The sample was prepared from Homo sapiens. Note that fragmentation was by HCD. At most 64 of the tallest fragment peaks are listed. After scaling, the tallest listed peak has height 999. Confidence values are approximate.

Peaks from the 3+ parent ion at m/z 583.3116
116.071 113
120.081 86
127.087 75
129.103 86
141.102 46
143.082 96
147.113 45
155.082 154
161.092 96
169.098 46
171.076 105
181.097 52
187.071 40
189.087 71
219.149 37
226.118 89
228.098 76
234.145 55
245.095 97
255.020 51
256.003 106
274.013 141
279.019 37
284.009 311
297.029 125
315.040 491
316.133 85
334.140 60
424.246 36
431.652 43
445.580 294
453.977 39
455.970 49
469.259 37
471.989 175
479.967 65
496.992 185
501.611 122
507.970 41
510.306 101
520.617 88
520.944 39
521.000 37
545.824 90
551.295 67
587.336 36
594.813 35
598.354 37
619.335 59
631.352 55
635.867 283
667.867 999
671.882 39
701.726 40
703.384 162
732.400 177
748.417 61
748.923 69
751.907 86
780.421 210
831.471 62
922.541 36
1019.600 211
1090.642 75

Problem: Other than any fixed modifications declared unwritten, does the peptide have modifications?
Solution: Yes. To be listed: oxidation on M7.

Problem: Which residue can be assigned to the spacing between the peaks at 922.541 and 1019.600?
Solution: The spacing of 97.059 matches proline (P), whose residue mass is 97.053.

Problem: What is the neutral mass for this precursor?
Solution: 1746.913 Da, calculated as (m/z − 1.00728) × 3.

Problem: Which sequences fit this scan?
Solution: STGPAPM[Oxidation]APPRAPGPLSK
Reliability: firm, 99%
Competing matches: n/a

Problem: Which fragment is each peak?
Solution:
129.103 → y1-H2O
147.113 → y1
161.092 → a2
171.076 → b2-H2O
189.087 → b2
226.118 → int(GPA)
228.098 → b3-H2O
234.145 → y2
316.133 → int(APM[Oxidation])
501.611 → y15 3+
510.306 → y10 2+
520.617 → y16 3+
545.824 → y11 2+
587.336 → y12-CH4SO 2+
598.354 → y6
619.335 → y12 2+
635.867 → y13-CH4SO 2+
667.867 → y13 2+
703.384 → y14 2+
751.907 → y15 2+
780.421 → y16 2+
922.541 → y9
1019.600 → y10
1090.642 → y11